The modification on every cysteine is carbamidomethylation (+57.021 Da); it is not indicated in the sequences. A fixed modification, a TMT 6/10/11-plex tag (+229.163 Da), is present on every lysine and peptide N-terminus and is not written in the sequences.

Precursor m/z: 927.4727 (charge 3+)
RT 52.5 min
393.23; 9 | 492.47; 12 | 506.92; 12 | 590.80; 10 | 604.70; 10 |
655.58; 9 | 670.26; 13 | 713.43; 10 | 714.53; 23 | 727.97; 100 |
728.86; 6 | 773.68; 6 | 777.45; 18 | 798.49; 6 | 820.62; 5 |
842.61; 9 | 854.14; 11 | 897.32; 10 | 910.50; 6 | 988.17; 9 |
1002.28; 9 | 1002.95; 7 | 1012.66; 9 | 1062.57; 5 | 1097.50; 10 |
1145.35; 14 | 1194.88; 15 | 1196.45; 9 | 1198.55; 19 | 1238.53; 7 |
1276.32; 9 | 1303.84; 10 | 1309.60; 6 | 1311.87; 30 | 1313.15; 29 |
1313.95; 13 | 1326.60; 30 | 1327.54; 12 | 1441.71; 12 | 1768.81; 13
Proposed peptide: YVYKPVMDQTCCPQYTIR
Est. probability: 99%
PTMs: only the fixed ones
Monoisotopic mass: 2779.3901 Da
Intensity explained: 65%
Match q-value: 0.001
Protein match: Arginyl-tRNA--protein transferase 1 (Ate1, Q9Z2A5)
Protein positions: 61-78
Protein's organism: Mus musculus
Fragment matches: {"393.23": "b1", "492.47": "b2", "506.92": "b4++", "590.80": "y9-H2O++", "727.97": "b8++", "777.45": "y6", "842.61": "b10++", "1002.28": "b12++", "1012.66": "b4", "1097.50": "y8", "1145.35": "y16++", "1194.88": "y17++", "1196.45": "b15++", "1198.55": "y9", "1303.84": "b17++", "1309.60": "y10-NH3", "1311.87": "a7", "1326.60": "y10", "1327.54": "y10 isotope", "1441.71": "y11", "1768.81": "y14"}

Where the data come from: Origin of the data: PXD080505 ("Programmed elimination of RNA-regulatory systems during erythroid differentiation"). Species in the dataset: Homo sapiens and Mus musculus. Sorted reticulocytes lysed in urea, reduced/alkylated, chloroform-methanol precipitated, Trypsin/LysC digested, TMT labeled, pooled, basic pH reversed-phase fractionated (12 fractions), nanoLC on Accucore C18, Orbitrap Lumos/Ascend with FAIMS in SPS-MS3 mode. Sample conditions: material: sorted blood reticulocytes; method: TMT multiplexed, SPS-MS3 with FAIMS; fraction: BPRP fraction 04. The peptides come from proteins digested with trypsin. Fragmentation technique: CID. The fragment scans are low resolution (about ±0.5 m/z).